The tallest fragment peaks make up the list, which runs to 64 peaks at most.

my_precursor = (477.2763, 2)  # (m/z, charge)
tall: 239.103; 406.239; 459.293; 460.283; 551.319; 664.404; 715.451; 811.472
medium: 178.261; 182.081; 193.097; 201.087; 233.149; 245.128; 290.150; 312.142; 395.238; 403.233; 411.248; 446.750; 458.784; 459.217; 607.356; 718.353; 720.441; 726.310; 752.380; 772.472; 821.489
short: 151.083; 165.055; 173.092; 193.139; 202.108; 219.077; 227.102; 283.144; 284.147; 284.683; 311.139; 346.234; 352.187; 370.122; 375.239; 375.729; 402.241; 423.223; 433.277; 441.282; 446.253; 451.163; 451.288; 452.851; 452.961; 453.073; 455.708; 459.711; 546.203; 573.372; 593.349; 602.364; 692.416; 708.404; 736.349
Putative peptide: AAFLKAIGY (firm)
Error: -0.2 ppm
Bond coverage: 7 of 8
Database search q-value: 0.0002
Protein: Splicing factor 3B subunit 1 (SF3B1, O75533)
Position in protein: 744-752
Protein's organism: Homo sapiens
Neutral mass: 952.538 Da
Peaks accounted for: 182.081 -> y1, 239.103 -> y2, 290.150 -> b3, 352.187 -> y3, 375.239 -> a4, 403.233 -> b4, 406.239 -> y7++, 423.223 -> y4, 551.319 -> y5, 602.364 -> b6, 664.404 -> y6, 715.451 -> b7, 772.472 -> b8, 811.472 -> y7

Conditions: The sample under study is from Homo sapiens. Conditions of this sample: material: brain tumor tissue; clinical group: medulloblastoma; extract: HLA class I immunoprecipitation (W6/32). The peptides were not produced by a protease digestion step. Acquired on Orbitrap Fusion Lumos with CID.